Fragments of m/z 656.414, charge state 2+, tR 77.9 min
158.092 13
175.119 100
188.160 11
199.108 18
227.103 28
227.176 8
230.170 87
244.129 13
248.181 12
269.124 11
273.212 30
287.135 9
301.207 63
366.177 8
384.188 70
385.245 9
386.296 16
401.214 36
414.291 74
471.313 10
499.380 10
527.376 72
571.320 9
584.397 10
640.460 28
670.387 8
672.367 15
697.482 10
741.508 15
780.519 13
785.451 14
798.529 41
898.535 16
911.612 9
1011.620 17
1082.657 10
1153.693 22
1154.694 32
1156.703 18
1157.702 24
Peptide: [TMT6plex]-ALLITGIPER, secure, 99%
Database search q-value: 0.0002
Measured neutral mass: 1310.813 Da
Marked peaks: 158.09 [y_1-17] | 175.12 [y_1] | 199.11 [internal PE-28] | 227.10 [internal PE] | 227.18 [internal LL] | 230.17 [cleaved tag] | 273.21 [a_1] | 287.14 [y_2-17] | 301.21 [b_1] | 384.19 [y_3-17] | 385.25 [internal LITG] | 386.30 [a_2] | 401.21 [y_3] | 414.29 [b_2] | 499.38 [a_3] | 527.38 [b_3] | 571.32 [y_5] | 640.46 [b_4] | 672.37 [y_6] | 741.51 [b_5] | 780.52 [b_6-18] | 785.45 [y_7] | 798.53 [b_6] | 898.54 [y_8] | 911.61 [b_7] | 1011.62 [y_9]

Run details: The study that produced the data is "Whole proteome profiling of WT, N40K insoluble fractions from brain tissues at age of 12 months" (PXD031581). The sample was obtained from Mus musculus. Sample conditions: run type: fraction series; material: hippocampus; time: 12 months of age; extract: RIPA-insoluble fraction (8 M urea, 2% SDS); tmt mix: wild type and N40K transgenic; fraction: 30. Proteolytic enzyme: trypsin. The measurements used Q Exactive HF as the mass spectrometer and HCD for fragmentation.